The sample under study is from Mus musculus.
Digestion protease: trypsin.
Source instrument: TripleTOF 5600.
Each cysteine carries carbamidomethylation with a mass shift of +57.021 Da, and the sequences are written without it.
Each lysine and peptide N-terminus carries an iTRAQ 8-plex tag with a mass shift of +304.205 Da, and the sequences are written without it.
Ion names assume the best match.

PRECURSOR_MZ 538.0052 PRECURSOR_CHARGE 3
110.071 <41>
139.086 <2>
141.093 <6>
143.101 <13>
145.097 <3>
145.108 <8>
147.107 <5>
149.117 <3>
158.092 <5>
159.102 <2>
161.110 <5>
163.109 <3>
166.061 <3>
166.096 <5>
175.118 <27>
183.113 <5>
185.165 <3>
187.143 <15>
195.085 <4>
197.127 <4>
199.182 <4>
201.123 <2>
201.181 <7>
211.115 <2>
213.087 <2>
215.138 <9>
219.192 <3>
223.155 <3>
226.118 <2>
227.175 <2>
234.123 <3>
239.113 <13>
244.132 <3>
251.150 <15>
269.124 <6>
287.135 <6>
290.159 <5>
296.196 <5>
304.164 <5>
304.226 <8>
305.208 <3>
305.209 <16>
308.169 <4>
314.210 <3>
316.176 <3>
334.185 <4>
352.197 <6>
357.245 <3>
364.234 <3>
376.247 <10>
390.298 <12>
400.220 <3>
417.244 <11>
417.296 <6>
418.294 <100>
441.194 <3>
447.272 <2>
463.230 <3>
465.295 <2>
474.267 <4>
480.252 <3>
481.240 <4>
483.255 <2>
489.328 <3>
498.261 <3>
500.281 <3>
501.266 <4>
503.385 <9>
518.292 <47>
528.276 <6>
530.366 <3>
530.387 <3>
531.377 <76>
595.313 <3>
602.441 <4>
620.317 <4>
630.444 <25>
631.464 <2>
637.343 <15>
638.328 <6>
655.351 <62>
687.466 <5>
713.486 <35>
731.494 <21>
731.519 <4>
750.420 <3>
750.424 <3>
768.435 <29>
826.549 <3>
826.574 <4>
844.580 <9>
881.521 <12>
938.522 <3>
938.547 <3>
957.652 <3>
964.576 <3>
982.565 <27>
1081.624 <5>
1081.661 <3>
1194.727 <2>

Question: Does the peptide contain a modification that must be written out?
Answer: None to report.

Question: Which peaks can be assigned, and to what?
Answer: 175.118 is y1 +R, 304.164 is y2 +E, 417.244 is y3 +L, 518.292 is y4 +T, 655.351 is y5 +H, 768.435 is y6 +L, 881.521 is y7 +L, 982.565 is y8 +T, 1081.624 is y9 +V, 1194.727 is y10 +L, 418.294 is b1 +I, 531.377 is b2 +L, 630.444 is b3 +V, 731.494 is b4 +T, 844.580 is b5 +L, 957.652 is b6 +L, 158.092 is y1-NH3, 287.135 is y2-NH3, 400.220 is y3-NH3, 500.281 is y4-H2O, 501.266 is y4-NH3, 637.343 is y5-H2O, 638.328 is y5-NH3, 750.424 is y6-H2O, 713.486 is b4-H2O, 826.574 is b5-H2O, 390.298 is a1, 503.385 is a2, 183.113 is int VT-H2O, 187.143 is int TL-CO, 197.127 is int TL-H2O, 199.182 is int LL-CO, 201.123 is int VT, 215.138 is int TL, 223.155 is int LH-CO, 227.175 is int LL, 239.113 is int HT, 251.150 is int LH, 334.185 is int LHT-H2O, 352.197 is int LHT, 364.234 is int LLH, 481.240 is int HTLE, 110.071 is Imm-H, 305.209 is intact tag

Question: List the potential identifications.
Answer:
  ILVTLLHTLER (0.99)

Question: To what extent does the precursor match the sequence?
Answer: Calculated m/z: 538.0082; error: -5.5 ppm.

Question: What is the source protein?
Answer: Acetyl-CoA acetyltransferase, cytosolic (Acat2, Q8CAY6), residues 362 to 372 (other genes whose proteins hold it: 1).

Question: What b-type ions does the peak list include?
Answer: b1, b2, b3, b4, b5 and b6.